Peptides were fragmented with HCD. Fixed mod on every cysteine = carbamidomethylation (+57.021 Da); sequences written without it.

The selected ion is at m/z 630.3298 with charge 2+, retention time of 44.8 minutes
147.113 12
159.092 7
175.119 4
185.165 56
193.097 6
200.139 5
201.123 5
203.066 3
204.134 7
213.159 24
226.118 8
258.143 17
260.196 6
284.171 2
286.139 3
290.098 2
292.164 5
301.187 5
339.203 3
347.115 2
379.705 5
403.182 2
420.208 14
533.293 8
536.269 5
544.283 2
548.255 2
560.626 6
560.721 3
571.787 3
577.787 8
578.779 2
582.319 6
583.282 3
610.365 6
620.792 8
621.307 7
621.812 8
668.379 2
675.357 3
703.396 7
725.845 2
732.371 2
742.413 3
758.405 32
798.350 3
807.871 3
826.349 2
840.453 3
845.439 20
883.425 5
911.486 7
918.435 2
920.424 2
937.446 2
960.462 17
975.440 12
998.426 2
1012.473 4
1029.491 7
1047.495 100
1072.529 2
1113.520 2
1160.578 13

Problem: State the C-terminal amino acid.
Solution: Lysine, written K.

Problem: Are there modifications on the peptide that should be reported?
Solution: No, none.

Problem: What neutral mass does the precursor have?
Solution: 1258.645 Da, the result of (m/z minus 1.00728) times 2.

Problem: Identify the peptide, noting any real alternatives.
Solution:
* VLSDSPQLSEGK | firm

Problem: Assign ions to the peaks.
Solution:
1047.50,y(10)
185.17,a(2)
758.41,y(7)
213.16,b(2)
845.44,y(8)
960.46,y(9)
420.21,y(4)
1160.58,y(11)
147.11,y(1)
226.12,internal PQ
621.81,prec-NH3++
533.29,y(5)
204.13,y(2)
1029.49,y(10)-H2O
201.12,internal LS
379.71,y(7)++
571.79,y(11)-H2O++
203.07,internal SD
339.20,internal PQL
840.45,b(8)
403.18,y(4)-NH3
290.10,internal SDS